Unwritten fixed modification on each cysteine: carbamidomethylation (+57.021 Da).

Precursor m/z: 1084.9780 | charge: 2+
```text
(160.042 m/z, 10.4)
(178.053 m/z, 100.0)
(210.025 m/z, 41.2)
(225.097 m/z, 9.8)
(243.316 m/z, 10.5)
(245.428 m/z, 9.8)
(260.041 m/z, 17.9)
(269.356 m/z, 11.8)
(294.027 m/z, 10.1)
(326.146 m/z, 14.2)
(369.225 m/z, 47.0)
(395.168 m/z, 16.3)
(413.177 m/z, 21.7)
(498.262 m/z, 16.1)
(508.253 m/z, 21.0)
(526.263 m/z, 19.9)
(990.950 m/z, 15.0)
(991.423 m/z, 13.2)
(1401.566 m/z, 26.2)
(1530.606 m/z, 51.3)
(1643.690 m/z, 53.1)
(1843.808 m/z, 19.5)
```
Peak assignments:
int HS 225.097
b3 326.146
y3 369.225
b4-H2O 395.168
b4 413.177
y4 498.262
b5-H2O 508.253
b5 526.263
y11 1401.566
y12 1530.606
y13 1643.690
y15 1843.808
Interpretation: STHSLLEEEEEEEEEPPR
How sure: very likely
Calculated monoisotopic mass: 2167.9393 Da | Mass error: +1.0 ppm | Observed mass: 2167.941 Da

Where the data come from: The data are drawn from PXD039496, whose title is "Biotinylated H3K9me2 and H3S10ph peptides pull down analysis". Organism(s): Mus musculus. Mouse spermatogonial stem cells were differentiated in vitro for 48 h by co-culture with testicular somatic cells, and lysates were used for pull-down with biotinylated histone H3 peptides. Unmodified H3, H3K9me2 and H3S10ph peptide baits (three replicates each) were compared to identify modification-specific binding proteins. Sample details: strain: EGFP-SSC cell line; material: spermatogonial stem cell lysate; treatment: H3K9me2 peptide bait; time: 48 h differentiation co-culture; extract: biotin-streptavidin peptide pull-down, on-bead digest. For digestion, trypsin was used. The experiment used Orbitrap Fusion Lumos as its mass spectrometer. The peak lists were processed by MaxQuant, which moves fragments of known charge to their 1+ m/z.